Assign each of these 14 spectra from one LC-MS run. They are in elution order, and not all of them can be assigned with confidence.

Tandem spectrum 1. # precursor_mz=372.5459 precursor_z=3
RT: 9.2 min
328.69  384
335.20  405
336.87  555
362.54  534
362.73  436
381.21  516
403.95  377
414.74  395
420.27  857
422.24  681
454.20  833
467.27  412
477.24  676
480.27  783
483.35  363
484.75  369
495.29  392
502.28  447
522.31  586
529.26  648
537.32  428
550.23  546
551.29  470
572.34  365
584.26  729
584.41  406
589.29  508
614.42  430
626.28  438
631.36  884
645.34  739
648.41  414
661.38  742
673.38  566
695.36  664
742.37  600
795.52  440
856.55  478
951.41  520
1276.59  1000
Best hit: none found
Measured neutral mass: 1114.616 Da

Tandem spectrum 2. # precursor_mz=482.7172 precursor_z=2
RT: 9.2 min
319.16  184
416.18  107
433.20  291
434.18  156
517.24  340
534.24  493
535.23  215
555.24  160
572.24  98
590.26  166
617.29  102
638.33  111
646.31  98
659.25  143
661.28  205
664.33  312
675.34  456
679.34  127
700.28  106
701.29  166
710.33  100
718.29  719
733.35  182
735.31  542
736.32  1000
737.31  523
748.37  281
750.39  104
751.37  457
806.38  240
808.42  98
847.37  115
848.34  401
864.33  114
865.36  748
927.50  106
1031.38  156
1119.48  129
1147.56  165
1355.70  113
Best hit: VEVDMSGDL
Est. probability: 0.75
Measured neutral mass: 963.420 Da
Labelled peaks: 736.32 (y7); 865.36 (y8); 661.28 (b6); 718.29 (b7); 847.37 (y8-18); 700.28 (b7-18); 737.31 (y7+i)

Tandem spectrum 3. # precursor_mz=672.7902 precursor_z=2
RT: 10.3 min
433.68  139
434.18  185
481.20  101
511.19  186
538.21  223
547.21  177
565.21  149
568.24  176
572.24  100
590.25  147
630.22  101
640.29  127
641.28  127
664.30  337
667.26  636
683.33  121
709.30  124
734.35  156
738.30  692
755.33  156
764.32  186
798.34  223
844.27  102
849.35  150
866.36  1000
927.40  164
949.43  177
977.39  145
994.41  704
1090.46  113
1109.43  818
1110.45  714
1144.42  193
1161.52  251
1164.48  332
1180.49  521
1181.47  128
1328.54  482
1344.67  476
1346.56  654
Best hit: unknown
Measured neutral mass: 1343.566 Da

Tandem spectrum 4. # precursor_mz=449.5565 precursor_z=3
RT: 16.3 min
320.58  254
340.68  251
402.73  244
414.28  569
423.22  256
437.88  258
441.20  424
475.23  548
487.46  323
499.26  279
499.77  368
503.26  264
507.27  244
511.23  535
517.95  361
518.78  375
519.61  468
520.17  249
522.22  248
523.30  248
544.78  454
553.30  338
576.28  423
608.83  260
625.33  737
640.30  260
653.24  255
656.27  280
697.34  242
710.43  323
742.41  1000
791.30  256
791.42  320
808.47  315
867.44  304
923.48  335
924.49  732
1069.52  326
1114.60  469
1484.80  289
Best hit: not identified
Measured neutral mass: 1345.648 Da

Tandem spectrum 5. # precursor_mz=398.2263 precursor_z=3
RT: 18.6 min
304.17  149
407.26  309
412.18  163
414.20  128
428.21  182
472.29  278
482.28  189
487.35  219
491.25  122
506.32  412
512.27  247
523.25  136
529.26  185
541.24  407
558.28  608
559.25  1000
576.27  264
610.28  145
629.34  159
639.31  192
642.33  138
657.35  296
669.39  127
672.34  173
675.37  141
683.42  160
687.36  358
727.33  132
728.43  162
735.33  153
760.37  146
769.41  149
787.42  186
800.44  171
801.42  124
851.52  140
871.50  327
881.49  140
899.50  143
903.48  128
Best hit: INAEKMVLKF
Est. probability: 0.55
Measured neutral mass: 1191.657 Da
Labelled peaks: 407.26 (y3); 506.32 (y4); 428.21 (b4); 687.36 (b6); 899.50 (b8); 769.41 (b7-17); 881.49 (b8-18); 871.50 (a8)

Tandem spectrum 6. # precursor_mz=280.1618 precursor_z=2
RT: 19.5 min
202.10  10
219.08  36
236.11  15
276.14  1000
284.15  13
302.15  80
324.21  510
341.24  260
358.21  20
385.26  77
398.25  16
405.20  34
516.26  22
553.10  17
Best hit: no reliable match
Measured neutral mass: 558.309 Da

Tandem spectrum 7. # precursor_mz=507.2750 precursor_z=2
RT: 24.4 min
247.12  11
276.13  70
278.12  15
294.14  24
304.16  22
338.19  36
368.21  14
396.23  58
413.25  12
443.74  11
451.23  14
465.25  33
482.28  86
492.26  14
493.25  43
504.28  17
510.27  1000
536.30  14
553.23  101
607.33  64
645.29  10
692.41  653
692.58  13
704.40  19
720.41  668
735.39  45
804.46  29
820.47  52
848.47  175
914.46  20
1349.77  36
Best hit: RPAANPIQF
Est. probability: 0.75
Could also be: HTALSPLQF [0.15]
Measured neutral mass: 1012.535 Da
Labelled peaks (first sequence): 294.14 (y2); 504.28 (y4); 396.23 (b4); 510.27 (b5); 607.33 (b6); 304.16 (b6^2); 720.41 (b7); 848.47 (b8); 276.13 (y2-18); 492.26 (b5-18); 493.25 (b5-17); 247.12 (b5-17^2); 482.28 (a5); 692.41 (a7); 820.47 (a8); 451.23 (int(PAANP))

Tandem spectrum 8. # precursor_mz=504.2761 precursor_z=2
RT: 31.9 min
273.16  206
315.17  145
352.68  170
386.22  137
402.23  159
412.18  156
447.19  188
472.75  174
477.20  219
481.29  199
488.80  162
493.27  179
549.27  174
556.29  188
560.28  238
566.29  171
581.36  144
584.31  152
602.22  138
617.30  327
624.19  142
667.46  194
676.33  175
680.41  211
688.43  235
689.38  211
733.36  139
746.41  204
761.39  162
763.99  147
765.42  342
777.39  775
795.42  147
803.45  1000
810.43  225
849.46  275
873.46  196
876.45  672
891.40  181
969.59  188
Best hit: GFDTRVTVL
Est. probability: 0.95
Elemental formula: C45H74N12O14
Intensity explained: 32%
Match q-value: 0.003
Measured neutral mass: 1006.538 Da
Labelled peaks: 688.43 (y6); 803.45 (y7); 402.23 (y7^2); 676.33 (b6); 777.39 (b7); 876.45 (b8)

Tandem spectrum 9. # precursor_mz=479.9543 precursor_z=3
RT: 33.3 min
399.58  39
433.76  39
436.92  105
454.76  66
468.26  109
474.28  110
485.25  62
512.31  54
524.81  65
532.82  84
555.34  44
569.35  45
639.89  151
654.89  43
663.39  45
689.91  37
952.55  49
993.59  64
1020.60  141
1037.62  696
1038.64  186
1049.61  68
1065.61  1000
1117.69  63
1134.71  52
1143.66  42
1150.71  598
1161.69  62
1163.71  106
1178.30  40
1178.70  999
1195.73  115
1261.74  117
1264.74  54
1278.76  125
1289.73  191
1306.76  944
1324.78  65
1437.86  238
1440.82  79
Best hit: no peptide assigned
Measured neutral mass: 1436.841 Da

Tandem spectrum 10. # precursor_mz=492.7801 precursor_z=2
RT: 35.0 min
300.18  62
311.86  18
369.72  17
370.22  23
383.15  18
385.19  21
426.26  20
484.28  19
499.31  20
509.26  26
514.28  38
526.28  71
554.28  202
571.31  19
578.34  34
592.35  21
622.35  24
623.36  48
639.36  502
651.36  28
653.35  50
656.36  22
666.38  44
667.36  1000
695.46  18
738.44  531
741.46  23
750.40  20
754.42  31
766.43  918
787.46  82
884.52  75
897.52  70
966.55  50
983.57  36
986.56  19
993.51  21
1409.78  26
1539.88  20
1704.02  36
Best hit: no confident match
Measured neutral mass: 983.546 Da

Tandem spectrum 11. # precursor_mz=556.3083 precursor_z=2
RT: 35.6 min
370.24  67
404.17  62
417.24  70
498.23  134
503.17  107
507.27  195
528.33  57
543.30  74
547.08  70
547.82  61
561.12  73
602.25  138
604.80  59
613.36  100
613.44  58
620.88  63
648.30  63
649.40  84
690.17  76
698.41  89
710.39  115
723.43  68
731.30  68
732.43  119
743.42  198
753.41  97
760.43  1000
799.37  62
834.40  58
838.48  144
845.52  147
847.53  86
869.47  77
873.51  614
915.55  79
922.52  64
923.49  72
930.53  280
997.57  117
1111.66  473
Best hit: KQISVGFIGY
Est. probability: 0.85
Elemental formula: C53H82N12O14
Intensity explained: 43%
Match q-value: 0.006
Measured neutral mass: 1110.602 Da
Labelled peaks: 370.24 (b3); 613.36 (b6); 760.43 (b7); 873.51 (b8); 930.53 (b9); 732.43 (a7); 845.52 (a8); 417.24 (int(VGFI))

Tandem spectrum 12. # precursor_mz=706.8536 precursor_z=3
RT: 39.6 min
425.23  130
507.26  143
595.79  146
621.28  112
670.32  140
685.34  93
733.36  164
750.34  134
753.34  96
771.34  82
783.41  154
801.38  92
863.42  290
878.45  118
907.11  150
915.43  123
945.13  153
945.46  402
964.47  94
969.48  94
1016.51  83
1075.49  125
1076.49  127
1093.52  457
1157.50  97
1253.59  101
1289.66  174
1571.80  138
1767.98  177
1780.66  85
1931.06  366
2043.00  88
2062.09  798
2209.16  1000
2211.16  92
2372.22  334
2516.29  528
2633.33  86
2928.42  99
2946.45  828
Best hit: unassigned
Measured neutral mass: 2117.539 Da

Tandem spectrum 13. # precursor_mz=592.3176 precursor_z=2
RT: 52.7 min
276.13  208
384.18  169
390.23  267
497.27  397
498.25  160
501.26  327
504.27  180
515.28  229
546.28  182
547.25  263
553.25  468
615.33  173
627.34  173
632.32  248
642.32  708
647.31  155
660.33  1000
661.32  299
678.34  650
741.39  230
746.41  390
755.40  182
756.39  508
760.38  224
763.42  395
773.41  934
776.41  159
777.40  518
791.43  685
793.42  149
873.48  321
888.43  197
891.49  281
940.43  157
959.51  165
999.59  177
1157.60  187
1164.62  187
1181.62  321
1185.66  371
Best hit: IYLNSSLVQF
Est. probability: 0.80
Measured neutral mass: 1182.621 Da
Labelled peaks: 390.23 (b3); 504.27 (b4); 678.34 (b6); 791.43 (b7); 276.13 (y2-18); 776.41 (y7-18); 777.40 (y7-17); 660.33 (b6-18); 661.32 (b6-17); 773.41 (b7-18); 873.48 (b8-17)

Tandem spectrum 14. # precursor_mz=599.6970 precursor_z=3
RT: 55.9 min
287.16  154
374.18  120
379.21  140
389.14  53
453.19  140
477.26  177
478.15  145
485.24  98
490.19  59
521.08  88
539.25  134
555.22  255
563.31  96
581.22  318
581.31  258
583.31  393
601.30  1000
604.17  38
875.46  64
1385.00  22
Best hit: unassigned
Measured neutral mass: 1796.069 Da

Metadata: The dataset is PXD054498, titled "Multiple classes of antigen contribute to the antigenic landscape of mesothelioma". The sample material stems from Homo sapiens. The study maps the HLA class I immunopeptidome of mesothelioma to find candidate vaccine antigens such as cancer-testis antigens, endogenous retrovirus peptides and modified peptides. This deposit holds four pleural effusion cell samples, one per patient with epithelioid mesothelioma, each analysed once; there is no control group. Recorded for this sample: material: pleural effusion cells; clinical group: epithelioid malignant pleural mesothelioma; extract: HLA class I peptides (W6/32 immunoprecipitation). Peptides analyzed as is, no protease digest. For these measurements the instrument was Bruker Daltonics timsTOF series.